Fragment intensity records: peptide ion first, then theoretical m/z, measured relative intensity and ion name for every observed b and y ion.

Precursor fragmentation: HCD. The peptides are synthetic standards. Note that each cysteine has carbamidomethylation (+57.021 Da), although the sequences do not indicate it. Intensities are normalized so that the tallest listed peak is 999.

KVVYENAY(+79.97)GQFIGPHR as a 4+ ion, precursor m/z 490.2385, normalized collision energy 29
mz 175.119 | i 100 | label y1
mz 205.119 | i 30 | label y3^2
mz 228.171 | i 20 | label b2
mz 233.630 | i 80 | label y4^2
mz 290.172 | i 40 | label y5^2
mz 310.176 | i 10 | label b5^2
mz 312.178 | i 30 | label y2
mz 327.239 | i 190 | label b3
mz 363.706 | i 90 | label y6^2
mz 409.231 | i 180 | label y3
mz 427.735 | i 20 | label y7^2
mz 456.246 | i 220 | label y8^2
mz 466.252 | i 999 | label y4
mz 490.302 | i 200 | label b4
mz 577.761 | i 160 | label y9^2
mz 579.336 | i 310 | label y5
mz 613.279 | i 110 | label y10^2
mz 619.345 | i 160 | label b5
mz 670.301 | i 30 | label y11^2
mz 726.405 | i 270 | label y6
mz 733.388 | i 130 | label b6
mz 804.425 | i 60 | label b7
mz 854.463 | i 10 | label y7
mz 911.485 | i 50 | label y8
mz 1232.535 | i 10 | label b10

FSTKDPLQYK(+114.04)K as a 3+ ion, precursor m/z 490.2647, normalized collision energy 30
mz 147.113 | i 190 | label y1
mz 235.108 | i 260 | label b2
mz 276.661 | i 30 | label y3^2
mz 290.142 | i 30 | label b5^2
mz 338.669 | i 210 | label b6^2
mz 389.251 | i 370 | label y2
mz 395.211 | i 50 | label b7^2
mz 445.758 | i 140 | label y6^2
mz 459.240 | i 40 | label b8^2
mz 464.250 | i 70 | label b4
mz 503.272 | i 30 | label y7^2
mz 552.314 | i 939 | label y3
mz 567.319 | i 220 | label y8^2
mz 579.277 | i 410 | label b5
mz 617.843 | i 440 | label y9^2
mz 661.359 | i 999 | label y10^2
mz 676.330 | i 450 | label b6
mz 680.373 | i 719 | label y4
mz 789.414 | i 380 | label b7
mz 793.457 | i 100 | label y5
mz 890.509 | i 689 | label y6
mz 917.473 | i 50 | label b8
mz 1005.536 | i 340 | label y7
mz 1080.536 | i 30 | label b9

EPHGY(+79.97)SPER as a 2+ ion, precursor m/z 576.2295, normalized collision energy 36
mz 175.119 | i 260 | label y1
mz 227.103 | i 20 | label b2
mz 364.162 | i 20 | label b3
mz 401.214 | i 100 | label y3
mz 463.182 | i 999 | label y7^2
mz 488.246 | i 130 | label y4
mz 511.708 | i 70 | label y8^2
mz 731.276 | i 130 | label y5
mz 751.245 | i 50 | label b6
mz 788.297 | i 979 | label y6
mz 925.356 | i 240 | label y7

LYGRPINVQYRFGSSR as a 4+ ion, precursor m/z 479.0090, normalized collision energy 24
mz 277.155 | i 40 | label b2
mz 436.722 | i 10 | label y7^2
mz 500.752 | i 30 | label y8^2
mz 546.294 | i 999 | label y14^3
mz 550.286 | i 20 | label y9^2
mz 600.648 | i 939 | label y15^3
mz 607.307 | i 20 | label y10^2

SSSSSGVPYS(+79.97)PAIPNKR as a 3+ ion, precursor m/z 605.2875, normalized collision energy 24
mz 175.071 | i 180 | label b2
mz 257.658 | i 10 | label y4^2
mz 262.103 | i 20 | label b3
mz 349.135 | i 20 | label b4
mz 398.245 | i 50 | label y7^2
mz 481.745 | i 10 | label y8^2
mz 493.189 | i 10 | label b6
mz 514.310 | i 170 | label y4
mz 592.257 | i 50 | label b7
mz 611.803 | i 999 | label y10^2
mz 627.394 | i 20 | label y5
mz 661.337 | i 90 | label y11^2
mz 689.848 | i 270 | label y12^2
mz 733.364 | i 300 | label y13^2
mz 776.880 | i 240 | label y14^2
mz 795.484 | i 50 | label y7
mz 820.396 | i 350 | label y15^2
mz 863.912 | i 20 | label y16^2
mz 1222.598 | i 40 | label y10

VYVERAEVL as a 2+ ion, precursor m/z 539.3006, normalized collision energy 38
mz 132.102 | i 130 | label y1
mz 231.170 | i 50 | label y2
mz 263.139 | i 200 | label b2
mz 362.207 | i 10 | label b3
mz 587.351 | i 100 | label y5
mz 647.351 | i 40 | label b5
mz 716.394 | i 270 | label y6
mz 718.388 | i 30 | label b6
mz 815.462 | i 999 | label y7
mz 847.431 | i 400 | label b7
mz 946.499 | i 30 | label b8
mz 978.525 | i 400 | label y8

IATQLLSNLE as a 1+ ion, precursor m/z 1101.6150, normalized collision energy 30
mz 185.128 | i 150 | label b2
mz 286.176 | i 80 | label b3
mz 414.235 | i 999 | label b4
mz 527.319 | i 899 | label b5
mz 575.304 | i 60 | label y5
mz 640.403 | i 200 | label b6
mz 727.435 | i 60 | label b7
mz 841.478 | i 170 | label b8
mz 954.562 | i 170 | label b9

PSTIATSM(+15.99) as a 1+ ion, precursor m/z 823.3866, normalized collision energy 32
mz 166.053 | i 446 | label y1
mz 253.085 | i 676 | label y2
mz 286.140 | i 999 | label b3
mz 354.133 | i 461 | label y3
mz 399.224 | i 661 | label b4
mz 425.170 | i 415 | label y4
mz 470.261 | i 584 | label b5
mz 571.309 | i 353 | label b6

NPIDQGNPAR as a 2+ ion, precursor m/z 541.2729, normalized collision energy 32
mz 175.119 | i 80 | label y1
mz 212.103 | i 110 | label b2
mz 246.156 | i 10 | label y2
mz 325.187 | i 200 | label b3
mz 343.209 | i 270 | label y3
mz 435.725 | i 10 | label y8^2
mz 440.214 | i 70 | label b4
mz 457.252 | i 80 | label y4
mz 484.251 | i 370 | label y9^2
mz 514.273 | i 390 | label y5
mz 625.294 | i 80 | label b6
mz 642.332 | i 350 | label y6
mz 739.337 | i 50 | label b7
mz 757.359 | i 999 | label y7
mz 870.443 | i 270 | label y8
mz 967.496 | i 20 | label y9